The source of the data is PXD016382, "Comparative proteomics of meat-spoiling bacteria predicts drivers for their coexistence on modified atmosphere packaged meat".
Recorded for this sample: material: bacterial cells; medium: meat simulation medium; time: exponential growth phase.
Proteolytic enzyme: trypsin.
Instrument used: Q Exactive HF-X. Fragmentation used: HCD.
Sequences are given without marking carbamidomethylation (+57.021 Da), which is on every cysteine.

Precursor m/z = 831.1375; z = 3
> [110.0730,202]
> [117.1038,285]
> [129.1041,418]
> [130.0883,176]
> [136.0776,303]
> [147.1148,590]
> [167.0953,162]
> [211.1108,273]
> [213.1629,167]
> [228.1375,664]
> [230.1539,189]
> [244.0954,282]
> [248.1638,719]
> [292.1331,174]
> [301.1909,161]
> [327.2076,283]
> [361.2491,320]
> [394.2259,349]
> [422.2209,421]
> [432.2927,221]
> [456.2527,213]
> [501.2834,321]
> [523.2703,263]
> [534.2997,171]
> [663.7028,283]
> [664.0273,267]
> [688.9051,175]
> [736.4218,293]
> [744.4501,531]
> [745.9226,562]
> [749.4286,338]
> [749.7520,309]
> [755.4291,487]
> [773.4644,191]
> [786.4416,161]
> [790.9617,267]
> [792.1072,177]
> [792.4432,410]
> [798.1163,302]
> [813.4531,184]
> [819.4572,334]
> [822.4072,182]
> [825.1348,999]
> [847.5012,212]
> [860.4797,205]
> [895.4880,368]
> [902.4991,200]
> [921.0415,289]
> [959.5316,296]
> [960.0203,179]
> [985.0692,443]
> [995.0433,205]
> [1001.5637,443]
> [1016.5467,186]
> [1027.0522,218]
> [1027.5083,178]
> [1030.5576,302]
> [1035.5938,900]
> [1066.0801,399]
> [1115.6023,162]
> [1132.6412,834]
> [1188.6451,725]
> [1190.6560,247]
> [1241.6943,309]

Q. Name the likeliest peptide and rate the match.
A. VQGHTQFIRPIVNPMAQAAALTK, probability 0.99

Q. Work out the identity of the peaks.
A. 147.11 (y1); 248.16 (y2); 361.25 (y3); 432.29 (y4); 773.46 (y8); 1001.56 (y10); 501.28 (y10^2); 1115.60 (y11); 790.96 (y15^2); 847.50 (y16^2); 921.04 (y17^2); 985.07 (y18^2); 1035.59 (y19^2); 736.42 (y20^3); 1132.64 (y21^2); 755.43 (y21^3); 798.12 (y22^3); 228.14 (b2); 422.22 (b4); 523.27 (b5); 534.30 (b9^2); 688.91 (b12^2); 745.92 (b13^2); 895.49 (b16^2); 959.53 (b17^2); 995.04 (b18^2); 1030.56 (b19^2); 1066.08 (b20^2); 129.10 (y1-H2O); 130.09 (y1-NH3); 230.15 (y2-H2O); 211.11 (b2-NH3); 394.23 (a4); 825.13 (prec-H2O^3); 213.16 (internal IV); 327.21 (internal IVN); 110.07 (imm(H))